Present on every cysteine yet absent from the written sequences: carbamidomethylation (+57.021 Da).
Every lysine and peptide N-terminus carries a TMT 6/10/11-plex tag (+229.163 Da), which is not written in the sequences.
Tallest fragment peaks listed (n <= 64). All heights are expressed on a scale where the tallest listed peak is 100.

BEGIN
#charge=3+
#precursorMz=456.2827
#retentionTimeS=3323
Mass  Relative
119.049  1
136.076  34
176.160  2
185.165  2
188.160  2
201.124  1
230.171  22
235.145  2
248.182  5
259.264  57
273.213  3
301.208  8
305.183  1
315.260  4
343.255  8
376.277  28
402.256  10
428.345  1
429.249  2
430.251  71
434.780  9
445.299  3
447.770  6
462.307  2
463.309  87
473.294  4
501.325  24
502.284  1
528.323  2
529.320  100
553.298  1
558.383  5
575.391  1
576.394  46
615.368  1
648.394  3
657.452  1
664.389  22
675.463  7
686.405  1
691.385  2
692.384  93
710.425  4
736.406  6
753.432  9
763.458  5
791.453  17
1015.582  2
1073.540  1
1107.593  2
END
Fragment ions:
376.277: y1
463.309: y2
576.394: y3
675.463: y4
301.208: b1
430.251: b2
529.320: b3
692.384: b4
791.453: b5
445.299: y2-H2O
558.383: y3-H2O
657.452: y4-H2O
273.213: a1
402.256: a2
501.325: a3
664.389: a4
763.458: a5
201.124: int. LS
136.076: imm Y
230.171: cleaved tag
ID: AEVYVLSK (prob. 0.99)
PTMs: only the fixed ones
Calculated mass: 1365.8273 Da
Precursor error: -0.8 ppm
Precursor neutral mass: 1365.826 Da

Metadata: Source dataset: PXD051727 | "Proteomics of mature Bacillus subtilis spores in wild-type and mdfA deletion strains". Organism(s): Bacillus subtilis PY79. For digestion, trypsin was used. Data acquired on Orbitrap Fusion.